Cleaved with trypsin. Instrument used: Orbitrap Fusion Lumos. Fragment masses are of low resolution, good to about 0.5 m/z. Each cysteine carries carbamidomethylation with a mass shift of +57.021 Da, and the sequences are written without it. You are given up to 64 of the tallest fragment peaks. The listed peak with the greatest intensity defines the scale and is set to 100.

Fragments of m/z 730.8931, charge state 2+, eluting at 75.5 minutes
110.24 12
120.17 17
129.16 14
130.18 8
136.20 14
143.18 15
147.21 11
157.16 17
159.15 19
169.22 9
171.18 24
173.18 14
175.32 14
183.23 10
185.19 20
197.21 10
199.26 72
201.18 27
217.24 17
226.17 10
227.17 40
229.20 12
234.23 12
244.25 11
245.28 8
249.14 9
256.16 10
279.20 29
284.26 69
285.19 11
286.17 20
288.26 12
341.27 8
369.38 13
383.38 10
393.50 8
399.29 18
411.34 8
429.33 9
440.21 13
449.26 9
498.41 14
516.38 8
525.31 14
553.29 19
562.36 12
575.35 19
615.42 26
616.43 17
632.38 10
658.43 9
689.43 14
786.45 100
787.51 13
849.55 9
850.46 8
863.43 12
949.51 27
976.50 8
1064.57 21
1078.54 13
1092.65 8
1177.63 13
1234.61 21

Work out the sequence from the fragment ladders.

The uncharged mass of the precursor at m/z 730.8931 (2+) is 1459.772 Da.

Beginning at water plus a proton (19.018), read the y ions from the C-terminus:
y1 147.21: +128.19 = K/Q
y2 234.23: +87.02 = S
y? 575.35: +341.12 = an open gap
y? 632.38: +57.03 = G
y? 689.43: +57.05 = G
y? 786.45: +97.02 = P
y? 949.51: +163.06 = Y
y? 1064.57: +115.06 = D
y? 1177.63: +113.06 = L/I
y? 1234.61: +56.98 = G
Intact peptide (MH+) less the final y ion: 226.17 = perhaps E + P, or L/I + L/I (order unknown)

For the b series, read from the N-terminus and start from a proton (1.007):
b2 227.17: +226.16 = perhaps E + P, or L/I + L/I (order unknown)
b3 284.26: +57.09 = G

What the steps support is [226.16 Da]GLDYPGG[341.12 Da]S(K/Q); they leave the rest open. L is written for L/I.

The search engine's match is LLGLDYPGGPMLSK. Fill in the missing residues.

- LL: calculated 226.168, observed 226.16
- PML: calculated 341.177, observed 341.12
Calculated mass 1459.774 Da; observed 1459.772 Da.

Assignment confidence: firm, 99%
Peaks accounted for: 147.21 -> y1, 234.23 -> y2, 575.35 -> y5, 632.38 -> y6, 689.43 -> y7, 786.45 -> y8, 949.51 -> y9, 1064.57 -> y10, 1177.63 -> y11, 1234.61 -> y12, 227.17 -> b2, 284.26 -> b3, 129.16 -> y1-H2O, 199.26 -> a2, 256.16 -> a3, 369.38 -> a4, 136.20 -> immonium Y, 787.51 -> y8 13C